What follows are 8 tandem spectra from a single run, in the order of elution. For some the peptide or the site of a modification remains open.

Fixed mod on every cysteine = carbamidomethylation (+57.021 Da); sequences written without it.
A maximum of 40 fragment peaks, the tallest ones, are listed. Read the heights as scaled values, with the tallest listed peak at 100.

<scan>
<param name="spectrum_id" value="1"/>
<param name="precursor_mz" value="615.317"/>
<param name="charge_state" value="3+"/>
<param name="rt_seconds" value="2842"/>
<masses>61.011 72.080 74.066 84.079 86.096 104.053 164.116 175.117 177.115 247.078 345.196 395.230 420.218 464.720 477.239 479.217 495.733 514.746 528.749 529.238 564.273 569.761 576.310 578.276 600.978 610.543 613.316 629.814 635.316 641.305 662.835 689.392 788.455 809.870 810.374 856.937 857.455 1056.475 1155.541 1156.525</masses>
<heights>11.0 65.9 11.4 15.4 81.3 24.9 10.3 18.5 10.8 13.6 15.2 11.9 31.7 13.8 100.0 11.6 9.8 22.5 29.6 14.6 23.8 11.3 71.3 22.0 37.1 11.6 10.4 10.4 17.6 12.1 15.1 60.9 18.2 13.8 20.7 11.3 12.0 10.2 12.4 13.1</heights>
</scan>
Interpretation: MDK[Carbamyl]STVHDVVLVGGSTR
ID confidence: moderate, 80%
Next best: none
Fragment annotation:
72.08	Imm-V
86.10	Imm-L/I
104.05	Imm-M
175.12	y1+
247.08	b2+
345.20	y7++
420.22	y4+
477.24	y5+
479.22	b8++
528.75	b9++
569.76	b10-NH3++
576.31	y6+
578.28	b10++
689.39	y7+
788.46	y8+
856.94	y16++
1056.48	b9+
1155.54	b10+

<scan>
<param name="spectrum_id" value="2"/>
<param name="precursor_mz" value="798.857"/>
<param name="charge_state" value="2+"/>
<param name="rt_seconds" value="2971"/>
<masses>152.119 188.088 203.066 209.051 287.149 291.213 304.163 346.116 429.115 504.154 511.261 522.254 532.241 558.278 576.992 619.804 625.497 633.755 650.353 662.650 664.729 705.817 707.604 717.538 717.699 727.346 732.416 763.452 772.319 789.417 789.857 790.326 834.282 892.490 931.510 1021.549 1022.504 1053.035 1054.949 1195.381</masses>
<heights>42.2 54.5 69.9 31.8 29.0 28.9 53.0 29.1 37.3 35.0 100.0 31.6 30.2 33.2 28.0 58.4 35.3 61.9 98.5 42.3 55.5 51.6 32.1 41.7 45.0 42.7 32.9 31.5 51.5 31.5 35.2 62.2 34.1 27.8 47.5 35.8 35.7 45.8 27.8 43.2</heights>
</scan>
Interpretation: unknown

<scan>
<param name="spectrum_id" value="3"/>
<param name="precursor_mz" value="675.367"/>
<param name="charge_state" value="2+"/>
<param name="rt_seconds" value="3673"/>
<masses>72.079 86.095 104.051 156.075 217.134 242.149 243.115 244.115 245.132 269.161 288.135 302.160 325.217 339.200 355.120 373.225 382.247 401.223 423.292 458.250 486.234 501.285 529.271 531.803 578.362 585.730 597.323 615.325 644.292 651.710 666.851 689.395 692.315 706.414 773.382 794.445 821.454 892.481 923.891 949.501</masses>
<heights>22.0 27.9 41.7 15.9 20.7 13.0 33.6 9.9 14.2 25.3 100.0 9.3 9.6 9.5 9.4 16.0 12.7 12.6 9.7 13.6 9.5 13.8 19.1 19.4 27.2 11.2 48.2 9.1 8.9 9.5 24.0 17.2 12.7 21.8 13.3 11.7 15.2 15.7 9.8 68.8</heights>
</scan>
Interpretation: GVMLGADQPVILH
ID confidence: very high, 99%
Next best: none
Fragment annotation:
72.08	Imm-V
86.10	Imm-L/I
104.05	Imm-M
156.08	y1+
217.13	int. ML-CO
242.15	int. LGA
245.13	int. ML
269.16	y2+
288.14	b3+
373.23	a4+
382.25	y3+
401.22	b4+
423.29	int. PVIL
458.25	b5+
501.29	a6+
529.27	b6+
531.80	y10++
578.36	y5+
597.32	y11++
666.85	precursor-NH3++
689.40	y6-NH3+
706.41	y6+
821.45	y7+
892.48	y8+
949.50	y9+

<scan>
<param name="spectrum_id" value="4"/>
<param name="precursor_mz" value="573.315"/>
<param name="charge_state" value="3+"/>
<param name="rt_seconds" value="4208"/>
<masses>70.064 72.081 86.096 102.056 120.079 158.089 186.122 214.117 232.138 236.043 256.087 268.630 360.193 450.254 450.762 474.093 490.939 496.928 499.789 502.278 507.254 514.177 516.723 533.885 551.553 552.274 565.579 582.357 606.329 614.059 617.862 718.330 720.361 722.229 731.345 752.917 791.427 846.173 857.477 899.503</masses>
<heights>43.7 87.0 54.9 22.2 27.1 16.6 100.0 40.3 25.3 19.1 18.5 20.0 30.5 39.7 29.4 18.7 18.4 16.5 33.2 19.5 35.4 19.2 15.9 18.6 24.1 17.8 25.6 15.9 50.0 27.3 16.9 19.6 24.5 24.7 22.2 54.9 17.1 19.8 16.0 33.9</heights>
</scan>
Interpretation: unknown

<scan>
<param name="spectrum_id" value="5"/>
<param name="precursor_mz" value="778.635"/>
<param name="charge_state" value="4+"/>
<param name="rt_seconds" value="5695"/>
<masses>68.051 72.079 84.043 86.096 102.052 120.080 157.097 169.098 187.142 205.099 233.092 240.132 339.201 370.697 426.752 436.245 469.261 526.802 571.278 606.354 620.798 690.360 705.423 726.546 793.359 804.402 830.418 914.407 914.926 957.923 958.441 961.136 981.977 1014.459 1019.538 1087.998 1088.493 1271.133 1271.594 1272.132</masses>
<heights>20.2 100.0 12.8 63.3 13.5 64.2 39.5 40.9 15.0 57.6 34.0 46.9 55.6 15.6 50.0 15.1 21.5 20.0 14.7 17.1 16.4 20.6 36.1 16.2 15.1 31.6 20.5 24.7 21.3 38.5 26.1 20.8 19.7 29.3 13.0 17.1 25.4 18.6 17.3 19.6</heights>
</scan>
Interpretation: TMPAAVPAVVFLSGGQSEEEATLNLNAMNK + a sodium ion in place of a proton (+21.982 Da) (site open)
ID confidence: low, 40%
Next best: none
Fragment annotation:
72.08	Imm-V
84.04	Imm-E-H2O
86.10	Imm-L/I
120.08	Imm-F
169.10	int. PA
205.10	a2+
233.09	b2+
240.13	int. PAA
339.20	int. PAAV
620.80	y11++
690.36	y6+
793.36	y14++
804.40	y7+
914.41	y17++
957.92	y18++
1014.46	y19++
1088.00	y20++
1088.49	y20++ 13C
1271.13	y24++

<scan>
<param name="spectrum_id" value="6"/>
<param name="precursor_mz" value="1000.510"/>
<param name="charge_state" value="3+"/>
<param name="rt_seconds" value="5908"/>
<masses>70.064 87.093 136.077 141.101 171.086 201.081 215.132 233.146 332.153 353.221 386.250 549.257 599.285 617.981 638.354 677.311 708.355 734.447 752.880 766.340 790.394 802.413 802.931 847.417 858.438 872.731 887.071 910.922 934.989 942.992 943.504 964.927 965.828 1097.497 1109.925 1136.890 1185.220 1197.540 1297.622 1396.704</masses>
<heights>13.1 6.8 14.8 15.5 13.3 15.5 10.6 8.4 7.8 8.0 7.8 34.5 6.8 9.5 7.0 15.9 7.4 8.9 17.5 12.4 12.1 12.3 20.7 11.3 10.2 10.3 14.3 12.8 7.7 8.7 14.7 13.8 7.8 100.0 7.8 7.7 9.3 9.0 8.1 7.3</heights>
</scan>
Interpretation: EIAEAYLGSTIK[Carbamyl]NAVVTVPAYFNDSQR
ID confidence: low, 40%
Next best: none
Fragment annotation:
70.06	Imm-P
136.08	Imm-Y
549.26	y9++
677.31	b6+
708.36	b13-H2O++
752.88	b14++
766.34	y6+
790.39	b7+
802.41	b15++
847.42	b8+
942.99	b18-H2O++
943.50	b18-NH3++
1097.50	y9+
1297.62	y11+
1396.70	y12+

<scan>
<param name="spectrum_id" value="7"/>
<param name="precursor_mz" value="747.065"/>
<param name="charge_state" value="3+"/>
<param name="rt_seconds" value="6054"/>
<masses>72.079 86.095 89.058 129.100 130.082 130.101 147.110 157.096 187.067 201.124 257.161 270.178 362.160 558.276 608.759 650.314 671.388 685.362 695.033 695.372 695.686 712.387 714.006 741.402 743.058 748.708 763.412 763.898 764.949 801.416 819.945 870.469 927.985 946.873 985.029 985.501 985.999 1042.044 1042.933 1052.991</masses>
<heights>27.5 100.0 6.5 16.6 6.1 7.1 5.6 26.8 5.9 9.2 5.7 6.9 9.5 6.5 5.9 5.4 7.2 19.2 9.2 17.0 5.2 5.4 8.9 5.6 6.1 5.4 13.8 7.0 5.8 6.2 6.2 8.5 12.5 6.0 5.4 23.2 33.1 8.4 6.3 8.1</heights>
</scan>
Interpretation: GVIDDTIGEGTHFLIPWLQK
ID confidence: high, 90%
Next best: none
Fragment annotation:
72.08	Imm-V
86.10	Imm-L/I
129.10	a2+
147.11	y1+
157.10	b2+
257.16	y2-H2O+
270.18	b3+
671.39	y5+
695.03	y18+++
695.37	y18+++ 13C
741.40	precursor-NH3+++
763.41	y13++
819.95	y14++
870.47	y15++
927.99	y16++
985.50	y17++
986.00	y17++ 13C
1042.04	y18++

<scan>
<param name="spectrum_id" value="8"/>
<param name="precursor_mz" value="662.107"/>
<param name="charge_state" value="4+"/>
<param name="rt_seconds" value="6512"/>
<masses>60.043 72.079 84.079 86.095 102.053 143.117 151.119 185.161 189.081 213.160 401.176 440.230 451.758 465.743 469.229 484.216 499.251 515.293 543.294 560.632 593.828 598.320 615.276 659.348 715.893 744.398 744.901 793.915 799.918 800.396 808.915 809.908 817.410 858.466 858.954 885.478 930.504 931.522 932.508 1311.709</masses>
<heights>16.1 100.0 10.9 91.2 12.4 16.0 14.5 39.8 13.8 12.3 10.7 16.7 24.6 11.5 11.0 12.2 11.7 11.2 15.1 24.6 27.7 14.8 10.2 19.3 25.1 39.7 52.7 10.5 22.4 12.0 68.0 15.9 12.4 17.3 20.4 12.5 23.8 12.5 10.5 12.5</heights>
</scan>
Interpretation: VINDK[Carbamyl]FGIVEGLMTTVHSITATQK
ID confidence: very low, 30%
Next best: none
Fragment annotation:
72.08	Imm-V
86.10	Imm-L/I
185.16	a2+
213.16	b2+
401.18	int. NDK[Carbamyl]
515.29	b9++
543.29	y10++
593.83	y11++
659.35	y12++
715.89	y13++
744.40	y14++
744.90	y14++ 13C
799.92	y15-H2O++
800.40	b7-NH3+
808.92	y15++
817.41	b7+
858.47	y16++
885.48	y8+
930.50	b8+
1311.71	b12-NH3+

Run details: Sample: Morus alba. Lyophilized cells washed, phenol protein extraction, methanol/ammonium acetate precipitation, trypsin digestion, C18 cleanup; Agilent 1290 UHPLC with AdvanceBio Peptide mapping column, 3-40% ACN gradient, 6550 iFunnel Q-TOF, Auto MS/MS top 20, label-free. Recorded for this sample: material: suspension culture cells; extract: total protein, phenol extraction, tryptic digest. The peptides result from digestion with trypsin. The instrument was 6550 iFunnel Q-TOF LC/MS, and the fragmentation method was CID.